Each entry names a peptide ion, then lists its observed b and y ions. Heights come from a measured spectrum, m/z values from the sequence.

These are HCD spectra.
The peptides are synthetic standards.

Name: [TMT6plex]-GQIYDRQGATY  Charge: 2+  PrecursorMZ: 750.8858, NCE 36
182.081,20 = y(1)
283.129,24 = y(2)
287.192,28 = b(1)
415.250,68 = b(2)
481.766,27 = b(6)^2
528.334,76 = b(3)
545.796,7 = b(7)^2
574.307,11 = b(8)^2
609.825,11 = b(9)^2
660.349,10 = b(10)^2
691.398,46 = b(4)
695.347,94 = y(6)
806.425,100 = b(5)
810.374,17 = y(7)
962.526,10 = b(6)
973.437,23 = y(8)
1086.521,15 = y(9)
1214.580,8 = y(10)

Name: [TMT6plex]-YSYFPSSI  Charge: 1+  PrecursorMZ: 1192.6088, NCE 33
219.134,2 = y(2)
306.166,1 = y(3)
393.234,31 = b(1)
403.219,14 = y(4)
480.266,55 = b(2)
550.287,7 = y(5)
643.329,100 = b(3)
790.397,85 = b(4)
887.450,3 = b(5)
974.482,7 = b(6)
1061.514,3 = b(7)

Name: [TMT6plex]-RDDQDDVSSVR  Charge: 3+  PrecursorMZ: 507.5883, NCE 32
175.119,20 = y(1)
193.639,1 = b(1)^2
251.153,16 = b(2)^2
274.187,1 = y(2)
308.666,100 = b(3)^2
361.219,5 = y(3)
372.696,4 = b(4)^2
430.209,32 = b(5)^2
448.251,21 = y(4)
487.722,47 = b(6)^2
537.257,5 = b(7)^2
547.320,27 = y(5)
580.773,7 = b(8)^2
616.325,5 = b(3)
624.289,12 = b(9)^2
662.347,20 = y(6)
673.823,4 = b(10)^2
777.374,6 = y(7)
905.432,27 = y(8)
1020.459,5 = y(9)
1247.570,1 = b(9)

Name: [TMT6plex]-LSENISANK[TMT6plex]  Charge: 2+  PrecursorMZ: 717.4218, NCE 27
343.254,85 = b(1)
376.276,34 = y(1)
430.286,23 = b(2)
490.319,31 = y(2)
559.329,47 = b(3)
561.356,27 = y(3)
648.388,100 = y(4)
673.372,47 = b(4)
761.472,26 = y(5)
786.456,61 = b(5)
873.488,26 = b(6)
875.515,48 = y(6)
944.525,19 = b(7)
1004.557,25 = y(7)
1058.568,27 = b(8)
1091.589,93 = y(8)

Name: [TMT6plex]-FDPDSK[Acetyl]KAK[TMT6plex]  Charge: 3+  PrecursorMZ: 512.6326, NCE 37
288.208,13 = y(3)^2
373.260,5 = y(4)^2
376.276,65 = y(1)
377.239,6 = b(1)
416.776,17 = y(5)^2
447.313,100 = y(2)
474.290,2 = y(6)^2
492.266,77 = b(2)
522.816,25 = y(7)^2
575.408,48 = y(3)
580.811,5 = b(8)^2
704.345,29 = b(4)
745.513,3 = y(4)
791.377,11 = b(5)
961.483,6 = b(6)

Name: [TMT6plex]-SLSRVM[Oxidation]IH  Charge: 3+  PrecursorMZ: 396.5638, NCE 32
156.077,100 = y(1)
269.161,7 = y(2)
317.202,9 = b(1)
337.213,25 = b(4)^2
386.748,16 = b(5)^2
416.196,4 = y(3)
430.286,13 = b(2)
460.265,33 = b(6)^2
515.265,4 = y(4)
516.807,7 = b(7)^2
517.318,9 = b(3)

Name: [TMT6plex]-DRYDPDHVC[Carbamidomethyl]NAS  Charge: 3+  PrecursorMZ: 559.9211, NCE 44
106.050,2 = y(1)
177.087,1 = y(2)
251.153,5 = b(2)^2
332.684,1 = b(3)^2
345.197,5 = b(1)
390.198,79 = b(4)^2
438.724,2 = b(5)^2
496.238,100 = b(6)^2
501.298,1 = b(2)
564.767,28 = b(7)^2
614.301,2 = b(8)^2
779.389,7 = b(4)
991.468,3 = b(6)

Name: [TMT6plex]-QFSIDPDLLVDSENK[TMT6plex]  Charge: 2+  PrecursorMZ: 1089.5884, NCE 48
358.229,100 = b(1)
376.276,12 = y(1)
490.319,7 = y(2)
505.297,35 = b(2)
592.329,28 = b(3)
619.361,2 = y(3)
705.413,4 = b(4)
706.393,6 = y(4)
820.440,16 = b(5)
1032.520,5 = b(7)

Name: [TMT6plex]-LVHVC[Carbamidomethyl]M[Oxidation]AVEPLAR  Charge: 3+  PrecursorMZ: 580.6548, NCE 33
175.119,16 = y(1)
246.156,3 = y(2)
290.194,92 = b(3)^2
339.729,27 = b(4)^2
343.254,10 = b(1)
419.744,53 = b(5)^2
442.323,53 = b(2)
451.742,2 = y(8)^2
456.293,69 = y(4)
493.262,47 = b(6)^2
528.780,37 = b(7)^2
531.757,17 = y(9)^2
579.382,100 = b(3)
585.336,52 = y(5)
642.836,17 = b(9)^2
678.450,28 = b(4)
684.404,42 = y(6)
691.362,3 = b(10)^2
747.904,2 = b(11)^2
755.441,51 = y(7)
838.481,31 = b(5)
902.476,16 = y(8)
1062.507,14 = y(9)
1161.575,2 = y(10)

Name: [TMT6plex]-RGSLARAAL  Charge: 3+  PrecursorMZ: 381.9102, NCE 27
132.102,71 = y(1)
193.639,27 = b(1)^2
203.139,24 = y(2)
222.150,27 = b(2)^2
251.161,5 = y(5)^2
265.666,15 = b(3)^2
307.703,5 = y(6)^2
322.208,12 = b(4)^2
357.727,17 = b(5)^2
430.277,17 = y(4)
435.777,2 = b(6)^2
501.314,100 = y(5)
506.814,5 = b(8)^2
614.398,24 = y(6)
701.430,12 = y(7)
758.452,12 = y(8)